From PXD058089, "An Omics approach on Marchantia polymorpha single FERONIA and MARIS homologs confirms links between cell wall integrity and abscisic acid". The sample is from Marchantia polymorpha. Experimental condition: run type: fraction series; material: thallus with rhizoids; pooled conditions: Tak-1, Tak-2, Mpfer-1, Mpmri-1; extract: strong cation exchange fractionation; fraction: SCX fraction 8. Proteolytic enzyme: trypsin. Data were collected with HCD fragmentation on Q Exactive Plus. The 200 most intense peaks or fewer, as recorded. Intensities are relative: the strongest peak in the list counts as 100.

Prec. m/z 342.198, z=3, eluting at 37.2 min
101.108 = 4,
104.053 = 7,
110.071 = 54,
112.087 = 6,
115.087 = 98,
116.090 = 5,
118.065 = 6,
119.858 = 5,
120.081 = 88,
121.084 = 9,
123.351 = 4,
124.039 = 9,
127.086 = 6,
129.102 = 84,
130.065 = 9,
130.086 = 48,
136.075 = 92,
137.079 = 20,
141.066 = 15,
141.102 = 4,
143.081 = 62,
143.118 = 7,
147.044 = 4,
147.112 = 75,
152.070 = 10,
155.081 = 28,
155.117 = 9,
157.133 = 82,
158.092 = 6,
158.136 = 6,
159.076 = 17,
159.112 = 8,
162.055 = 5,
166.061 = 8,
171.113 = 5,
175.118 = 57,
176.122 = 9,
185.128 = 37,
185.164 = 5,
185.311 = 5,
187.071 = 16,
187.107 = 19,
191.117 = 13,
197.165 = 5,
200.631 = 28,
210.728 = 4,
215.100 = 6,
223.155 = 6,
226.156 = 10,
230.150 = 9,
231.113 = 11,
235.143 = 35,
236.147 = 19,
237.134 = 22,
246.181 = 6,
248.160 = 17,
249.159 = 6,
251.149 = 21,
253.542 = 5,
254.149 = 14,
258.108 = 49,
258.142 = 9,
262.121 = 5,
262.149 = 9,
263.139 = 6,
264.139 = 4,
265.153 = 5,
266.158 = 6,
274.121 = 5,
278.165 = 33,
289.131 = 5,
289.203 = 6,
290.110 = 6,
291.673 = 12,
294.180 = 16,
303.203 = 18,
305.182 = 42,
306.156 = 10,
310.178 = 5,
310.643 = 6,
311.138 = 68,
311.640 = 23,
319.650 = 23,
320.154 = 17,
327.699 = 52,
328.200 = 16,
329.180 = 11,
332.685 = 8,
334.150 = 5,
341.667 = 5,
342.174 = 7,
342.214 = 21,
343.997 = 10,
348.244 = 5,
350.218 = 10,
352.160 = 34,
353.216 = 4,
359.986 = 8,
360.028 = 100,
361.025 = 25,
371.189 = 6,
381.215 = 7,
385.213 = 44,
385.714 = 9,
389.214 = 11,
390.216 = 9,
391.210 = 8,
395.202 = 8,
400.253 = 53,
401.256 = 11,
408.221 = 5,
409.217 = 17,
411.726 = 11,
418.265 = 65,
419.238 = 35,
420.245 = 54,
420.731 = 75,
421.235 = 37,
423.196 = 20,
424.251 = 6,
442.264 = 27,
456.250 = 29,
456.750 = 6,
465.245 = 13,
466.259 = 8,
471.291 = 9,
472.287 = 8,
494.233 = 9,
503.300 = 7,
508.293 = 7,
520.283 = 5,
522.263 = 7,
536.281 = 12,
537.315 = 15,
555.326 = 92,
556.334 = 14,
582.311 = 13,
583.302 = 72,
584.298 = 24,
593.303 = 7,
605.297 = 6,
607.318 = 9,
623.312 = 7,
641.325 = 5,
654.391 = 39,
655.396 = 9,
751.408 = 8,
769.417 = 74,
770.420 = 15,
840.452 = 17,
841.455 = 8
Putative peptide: LAADVHLGTK (99%)
Molecular formula: C45H77N13O14 | Calculated monoisotopic mass: 1023.5713 Da | Bonds covered: 9 of 9 | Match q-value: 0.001 | Protein match: Small ribosomal subunit protein uS2 (AXG93_4751s1100, A0A176VH07) | Protein positions: 14-23 | Organism: Marchantia polymorpha | Neutral mass: 1023.572 Da | Peptide ends: one end was not made by the enzyme
Ions assigned:
* 101.108 = immonium K
* 110.071 = immonium H
* 129.102 = y1-18
* 130.086 = y1-17
* 147.112 = y1
* 157.133 = a2
* 158.136 = a2 isotope
* 185.128 = b2
* 200.631 = y4-18^2
* 230.150 = y2-18
* 248.160 = y2
* 258.108 = AAD internal
* 278.165 = y5^2
* 305.182 = y3
* 327.699 = y6^2
* 328.200 = y6^2 isotope
* 350.218 = VHL internal
* 352.160 = DVH internal
* 371.189 = b4
* 385.213 = y7^2
* 385.714 = y7^2 isotope
* 389.214 = b8^2
* 400.253 = y4-18
* 401.256 = y4-18 isotope
* 409.217 = HLGT internal
* 411.726 = y8-18^2
* 418.265 = y4
* 420.731 = y8^2
* 421.235 = y8^2 isotope
* 423.196 = ADVH internal
* 456.250 = y9^2
* 456.750 = y9^2 isotope
* 465.245 = DVHL internal
* 537.315 = y5-18
* 555.326 = y5
* 556.334 = y5 isotope
* 607.318 = b6
* 654.391 = y6
* 655.396 = y6 isotope
* 751.408 = y7-18
* 769.417 = y7
* 770.420 = y7 isotope
* 840.452 = y8
* 841.455 = y8 isotope